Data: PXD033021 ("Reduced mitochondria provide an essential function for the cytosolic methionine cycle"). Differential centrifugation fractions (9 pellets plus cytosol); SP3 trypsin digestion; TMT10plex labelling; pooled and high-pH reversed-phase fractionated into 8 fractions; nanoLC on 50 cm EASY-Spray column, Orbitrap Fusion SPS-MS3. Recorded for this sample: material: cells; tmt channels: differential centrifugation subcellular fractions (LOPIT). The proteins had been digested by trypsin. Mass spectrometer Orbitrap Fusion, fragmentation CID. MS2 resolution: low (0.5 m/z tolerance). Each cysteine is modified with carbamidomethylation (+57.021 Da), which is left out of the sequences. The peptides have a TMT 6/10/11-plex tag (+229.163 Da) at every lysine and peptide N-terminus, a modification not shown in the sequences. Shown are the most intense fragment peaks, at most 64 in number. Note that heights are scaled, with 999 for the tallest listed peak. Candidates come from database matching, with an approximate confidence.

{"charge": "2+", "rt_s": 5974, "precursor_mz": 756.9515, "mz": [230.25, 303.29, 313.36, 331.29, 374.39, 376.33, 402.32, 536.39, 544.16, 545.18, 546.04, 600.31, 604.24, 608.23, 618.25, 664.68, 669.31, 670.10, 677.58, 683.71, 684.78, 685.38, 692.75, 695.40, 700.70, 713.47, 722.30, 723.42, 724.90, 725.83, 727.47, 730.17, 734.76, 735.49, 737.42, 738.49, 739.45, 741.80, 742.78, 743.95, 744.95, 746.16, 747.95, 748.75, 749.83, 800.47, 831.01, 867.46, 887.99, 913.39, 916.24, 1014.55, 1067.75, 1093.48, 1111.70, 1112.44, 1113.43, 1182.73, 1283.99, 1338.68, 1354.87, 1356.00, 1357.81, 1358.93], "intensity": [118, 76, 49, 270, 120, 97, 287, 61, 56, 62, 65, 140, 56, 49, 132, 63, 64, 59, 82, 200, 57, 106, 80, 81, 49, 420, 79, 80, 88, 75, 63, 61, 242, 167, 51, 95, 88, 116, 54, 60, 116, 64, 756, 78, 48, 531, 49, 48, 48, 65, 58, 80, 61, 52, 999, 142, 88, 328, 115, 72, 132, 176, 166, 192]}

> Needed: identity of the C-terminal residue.
That is arginine (R).

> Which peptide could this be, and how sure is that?
TAPTLPGLSATVR
Match probability: 99%

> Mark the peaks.
303.29 a1; 331.29 b1; 374.39 a2; 402.32 b2; 600.31 b4; 685.38 a5 or y7-H2O; 695.40 b5-H2O; 713.47 b5; 747.95 prec-H2O^2; 800.47 y8; 867.46 b7; 1014.55 y10; 1067.75 b9; 1111.70 y11; 1182.73 y12; 1338.68 b12